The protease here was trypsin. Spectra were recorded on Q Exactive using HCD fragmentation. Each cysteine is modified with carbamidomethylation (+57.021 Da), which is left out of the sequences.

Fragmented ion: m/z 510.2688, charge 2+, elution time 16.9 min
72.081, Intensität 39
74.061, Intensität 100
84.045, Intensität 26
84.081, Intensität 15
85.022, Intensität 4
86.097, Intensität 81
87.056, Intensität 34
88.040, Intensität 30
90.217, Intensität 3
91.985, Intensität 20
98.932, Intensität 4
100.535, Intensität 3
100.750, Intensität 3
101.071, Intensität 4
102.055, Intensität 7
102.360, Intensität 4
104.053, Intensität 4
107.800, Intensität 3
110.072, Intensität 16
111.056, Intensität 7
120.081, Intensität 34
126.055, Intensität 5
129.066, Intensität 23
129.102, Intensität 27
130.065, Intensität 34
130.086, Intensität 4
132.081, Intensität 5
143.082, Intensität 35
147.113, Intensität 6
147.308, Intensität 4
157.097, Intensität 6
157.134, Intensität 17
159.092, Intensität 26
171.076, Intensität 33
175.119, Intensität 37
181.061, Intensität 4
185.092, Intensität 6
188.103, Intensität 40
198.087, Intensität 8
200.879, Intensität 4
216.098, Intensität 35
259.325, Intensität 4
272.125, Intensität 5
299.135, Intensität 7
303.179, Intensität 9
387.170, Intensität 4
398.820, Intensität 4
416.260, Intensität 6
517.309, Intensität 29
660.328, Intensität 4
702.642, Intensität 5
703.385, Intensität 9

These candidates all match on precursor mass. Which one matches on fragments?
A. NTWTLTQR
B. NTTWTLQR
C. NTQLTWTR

Option B: NTTWTLQR. For the b and y ions, the match counts are 4 for A, 6 for B and 2 for C.

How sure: 99%
Fragment ions: y1 175.119 | y2 303.179 | y3 416.260 | y4 517.309 | y5 703.385 | b2 216.098 | b2-H2O 198.087 | b3-H2O 299.135 | a1 87.056 | a2 188.103 | immonium T 74.061 | immonium Q-NH3 84.045 | immonium L/I 86.097 | immonium Q 101.071 | immonium W 159.092